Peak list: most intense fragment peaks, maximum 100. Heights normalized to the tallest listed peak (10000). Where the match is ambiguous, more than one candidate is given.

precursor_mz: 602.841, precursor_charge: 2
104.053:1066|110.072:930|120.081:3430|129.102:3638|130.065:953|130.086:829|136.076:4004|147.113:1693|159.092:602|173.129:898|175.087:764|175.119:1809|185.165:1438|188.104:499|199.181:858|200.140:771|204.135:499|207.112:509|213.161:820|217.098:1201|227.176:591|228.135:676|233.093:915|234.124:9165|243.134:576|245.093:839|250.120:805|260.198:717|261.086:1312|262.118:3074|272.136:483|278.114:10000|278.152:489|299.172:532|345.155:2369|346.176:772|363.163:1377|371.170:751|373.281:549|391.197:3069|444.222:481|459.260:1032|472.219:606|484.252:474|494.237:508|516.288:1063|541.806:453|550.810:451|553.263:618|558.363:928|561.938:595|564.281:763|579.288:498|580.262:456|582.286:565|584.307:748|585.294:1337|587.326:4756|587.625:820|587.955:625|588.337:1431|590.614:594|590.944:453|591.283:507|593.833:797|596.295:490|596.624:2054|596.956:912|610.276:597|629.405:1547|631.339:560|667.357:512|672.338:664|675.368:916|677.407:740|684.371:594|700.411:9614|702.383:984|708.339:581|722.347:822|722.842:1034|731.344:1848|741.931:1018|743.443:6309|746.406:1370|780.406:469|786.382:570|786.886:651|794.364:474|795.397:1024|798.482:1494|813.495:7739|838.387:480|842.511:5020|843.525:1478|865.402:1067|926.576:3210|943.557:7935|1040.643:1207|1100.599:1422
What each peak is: 147.11 y1, 260.20 y2, 373.28 y3, 558.36 y5, 629.41 y6, 743.44 y7, 842.51 y8, 943.56 y9, 262.12 b2, 363.16 b3, 129.10 y1-H2O, 130.09 y1-NH3, 245.09 b2-NH3, 345.16 b3-H2O, 444.22 b4-H2O, 234.12 a2, 593.83 p-H2O++, 299.17 internal NAL, 371.17 internal NANA, 120.08 F immonium
Sequence: NFTVNANALLK - secure, 99%
Chemical formula: C54H89N15O16
Matched intensity: 33%
Bond coverage: 8 of 10
Protein: Adhesin domain-containing protein (Celly_0184, F0RGJ4)
Protein positions: 38-48
Taxon: Cellulophaga lytica
Precursor neutral mass: 1203.667 Da
Order not shown by the fragments: N1-F2, N7-A8

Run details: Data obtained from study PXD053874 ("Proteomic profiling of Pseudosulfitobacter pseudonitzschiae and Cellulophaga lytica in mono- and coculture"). Organisms in this study: Cellulophaga lytica and Pseudosulfitobacter pseudonitzschiae. Sample conditions: material: cells from agar colonies; medium: RMAR agar (1.2% agar). Protein cleavage by trypsin. Mass spectrometer Orbitrap Exploris 480, fragmentation HCD.